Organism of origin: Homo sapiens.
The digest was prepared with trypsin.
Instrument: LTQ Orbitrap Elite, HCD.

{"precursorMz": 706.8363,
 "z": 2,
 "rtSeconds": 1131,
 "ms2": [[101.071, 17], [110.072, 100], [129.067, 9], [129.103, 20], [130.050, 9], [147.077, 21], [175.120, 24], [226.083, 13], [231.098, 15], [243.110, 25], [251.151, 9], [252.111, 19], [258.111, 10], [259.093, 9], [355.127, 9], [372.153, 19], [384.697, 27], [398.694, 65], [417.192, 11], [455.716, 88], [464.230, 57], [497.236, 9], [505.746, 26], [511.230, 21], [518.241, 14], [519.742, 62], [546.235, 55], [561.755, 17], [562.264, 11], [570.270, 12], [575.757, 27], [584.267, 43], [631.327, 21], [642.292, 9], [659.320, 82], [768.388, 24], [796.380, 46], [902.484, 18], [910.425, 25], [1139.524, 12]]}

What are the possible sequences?
1. RMEELHNQEVQ | 99%

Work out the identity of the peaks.
110.072 = imm(H); 455.716 = b7^2; 659.320 = b5; 398.694 = b6^2; 519.742 = b8^2; 546.235 = b4; 796.380 = b6; 584.267 = b9^2; 575.757 = b9-17^2; 910.425 = b7; 243.110 = NQ internal; 768.388 = a6; 511.230 = b8-17^2; 631.327 = a5; 147.077 = y1; 252.111 = HN internal; 372.153 = NQE internal; 101.071 = imm(Q); 231.098 = EE-28 internal; 518.241 = a4; 417.192 = b3; 258.111 = QE internal; 251.151 = LH internal; 129.067 = y1-18; 259.093 = EE internal; 130.050 = y1-17; 642.292 = b5-17

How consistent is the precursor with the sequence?
Compared with the calculated m/z (706.8330), the error amounts to +4.7 ppm.

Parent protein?
Non-POU domain-containing octamer-binding protein (NONO, Q15233), residues 325 to 335.

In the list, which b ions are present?
b3, b4, b5, b6, b7, b8 and b9.